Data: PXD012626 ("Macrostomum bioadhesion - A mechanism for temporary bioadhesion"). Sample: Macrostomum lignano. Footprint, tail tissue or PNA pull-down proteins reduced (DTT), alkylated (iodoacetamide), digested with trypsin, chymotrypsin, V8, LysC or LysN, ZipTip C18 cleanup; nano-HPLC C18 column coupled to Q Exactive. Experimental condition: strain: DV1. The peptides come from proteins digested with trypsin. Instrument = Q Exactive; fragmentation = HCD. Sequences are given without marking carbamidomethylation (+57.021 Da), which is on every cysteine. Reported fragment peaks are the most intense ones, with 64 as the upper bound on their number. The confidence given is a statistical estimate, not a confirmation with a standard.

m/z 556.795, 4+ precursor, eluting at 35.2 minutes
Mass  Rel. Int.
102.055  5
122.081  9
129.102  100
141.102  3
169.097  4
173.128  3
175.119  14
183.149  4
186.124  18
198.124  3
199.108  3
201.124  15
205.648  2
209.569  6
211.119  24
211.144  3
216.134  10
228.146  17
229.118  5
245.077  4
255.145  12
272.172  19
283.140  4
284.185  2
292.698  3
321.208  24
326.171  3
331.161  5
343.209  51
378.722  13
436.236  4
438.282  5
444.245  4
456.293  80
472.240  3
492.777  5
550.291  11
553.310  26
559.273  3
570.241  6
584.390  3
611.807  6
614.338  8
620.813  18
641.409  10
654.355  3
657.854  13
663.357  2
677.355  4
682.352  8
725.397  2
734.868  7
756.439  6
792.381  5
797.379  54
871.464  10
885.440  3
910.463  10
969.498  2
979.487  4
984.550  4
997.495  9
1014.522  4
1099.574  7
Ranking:
#1 ARPLDEDLSKDIDDGKIAPR, 0.99
Modified residues: none; Chemical formula: C94H158N28O34; Backbone bonds with an ion: 17 of 19; Observed mass: 2223.151 Da
Interpreted peaks: 175.119 (y1); 272.172 (y2); 343.209 (y3); 456.293 (y4); 584.390 (y5); 292.698 (y5 2+); 641.409 (y6); 321.208 (y6 2+); 756.439 (y7); 378.722 (y7 2+); 871.464 (y8); 436.236 (y8 2+); 984.550 (y9); 492.777 (y9 2+); 1099.574 (y10); 550.291 (y10 2+); 614.338 (y11 2+); 657.854 (y12 2+); 228.146 (b2); 438.282 (b4); 553.310 (b5); 682.352 (b6); 797.379 (b7); 910.463 (b8); 997.495 (b9); 620.813 (b11 2+); 677.355 (b12 2+); 734.868 (b13 2+); 792.381 (b14 2+); 255.145 (y2-NH3); 284.185 (y5-NH3 2+); 211.119 (b2-NH3); 979.487 (b9-H2O); 611.807 (b11-H2O 2+); 654.355 (a6); 969.498 (a9); 141.102 (internal AP-CO); 169.097 (internal AP); 173.128 (internal LS-CO); 183.149 (internal PL-CO); 186.124 (internal GK); 198.124 (internal SK-H2O); 201.124 (internal LS); 211.144 (internal PL); 216.134 (internal SK); 229.118 (internal LD); 245.077 (internal DE); 326.171 (internal PLD); 331.161 (internal SKD); 444.245 (internal DLSK); 472.240 (internal KDID); 570.241 (internal PLDED); 102.055 (imm. E)